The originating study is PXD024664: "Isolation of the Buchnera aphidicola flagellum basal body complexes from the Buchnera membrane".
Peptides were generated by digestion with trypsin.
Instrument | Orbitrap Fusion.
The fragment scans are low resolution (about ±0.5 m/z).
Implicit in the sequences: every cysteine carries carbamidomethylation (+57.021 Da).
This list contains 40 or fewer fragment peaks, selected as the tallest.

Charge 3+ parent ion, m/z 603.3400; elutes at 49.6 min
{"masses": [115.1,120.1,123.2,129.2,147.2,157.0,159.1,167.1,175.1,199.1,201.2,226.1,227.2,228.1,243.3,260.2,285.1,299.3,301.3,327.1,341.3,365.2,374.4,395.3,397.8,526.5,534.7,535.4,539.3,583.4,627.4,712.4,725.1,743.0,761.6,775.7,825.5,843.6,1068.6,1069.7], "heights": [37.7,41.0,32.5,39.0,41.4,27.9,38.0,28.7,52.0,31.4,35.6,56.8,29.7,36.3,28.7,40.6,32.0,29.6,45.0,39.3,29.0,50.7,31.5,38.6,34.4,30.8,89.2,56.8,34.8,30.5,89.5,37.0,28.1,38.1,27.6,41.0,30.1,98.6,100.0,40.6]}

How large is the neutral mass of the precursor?
The m/z less the proton mass (1.00728), all multiplied by 3, is 1806.998 Da.

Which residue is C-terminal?
The residue is lysine (K).

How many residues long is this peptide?
17 residues in total.

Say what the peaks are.
  1068.6 y9
  843.6 y7
  627.4 b7
  534.7 y9^2
  147.2 y1
  1069.7 y9 isotope
  260.2 y2
  327.1 b4
  159.1 imm W
  228.1 b3
  825.5 y7-18
  299.3 a4
  243.3 y2-17

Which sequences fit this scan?
#1 IGGVANDLPQGWNILLK, confident, 99%

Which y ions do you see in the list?
y1, y2, y7 and y9.

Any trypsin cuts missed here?
There are none.